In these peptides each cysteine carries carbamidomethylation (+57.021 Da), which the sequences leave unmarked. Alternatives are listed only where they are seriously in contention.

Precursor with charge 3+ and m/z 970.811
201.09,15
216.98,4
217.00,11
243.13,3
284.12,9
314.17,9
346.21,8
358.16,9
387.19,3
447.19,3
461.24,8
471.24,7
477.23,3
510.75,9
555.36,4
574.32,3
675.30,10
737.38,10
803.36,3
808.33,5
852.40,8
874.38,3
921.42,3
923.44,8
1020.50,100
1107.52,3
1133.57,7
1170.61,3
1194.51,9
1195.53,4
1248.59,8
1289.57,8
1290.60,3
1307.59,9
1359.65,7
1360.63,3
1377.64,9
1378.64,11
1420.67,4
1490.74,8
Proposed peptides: {"AEIYTN[Deamidated]DLGTDILIEDIPADYLDQAK": "95%"}
Elemental formula: C129H200N28O48
Share of listed intensity explained: 90%
Cleavages seen: 18 of 25
From protein: Elongation factor G (fusA, Q8DVV4)
Measured neutral mass: 2909.411 Da
Fragment assignments: b(2) (201.09), int(EI) (243.13), int(PAD) (284.12), b(3) (314.17), y(3) (346.21), int(IED) (358.16), int(DLGT) (387.19), int(PADY) (447.19), y(4) (461.24), int(LIED) (471.24), b(4) (477.23), y(9)²⁺ (510.75), y(5) (574.32), b(6)-H2O (675.30), y(6) (737.38), b(7) (808.33), y(7) (852.40), b(8) (921.42), y(8) (923.44), y(9) (1020.50), y(10) (1133.57), b(11) (1194.51), y(11) (1248.59), b(12)-H2O (1289.57), b(12)-NH3 (1290.60), b(12) (1307.59), y(12)-H2O (1359.65), y(12)-NH3 (1360.63), y(12) (1377.64), y(12) isotope (1378.64), b(13) (1420.67), y(13) (1490.74)

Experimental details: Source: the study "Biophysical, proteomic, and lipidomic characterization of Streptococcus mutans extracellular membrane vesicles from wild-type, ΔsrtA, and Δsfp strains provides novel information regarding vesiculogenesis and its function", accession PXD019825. The material is from Streptococcus mutans serotype C. Sample conditions: material: cytoplasmic membrane; medium: Terleckyj defined medium; genotype: sfp deletion. For digestion, trypsin was used. The experiment used Q Exactive HF as its mass spectrometer.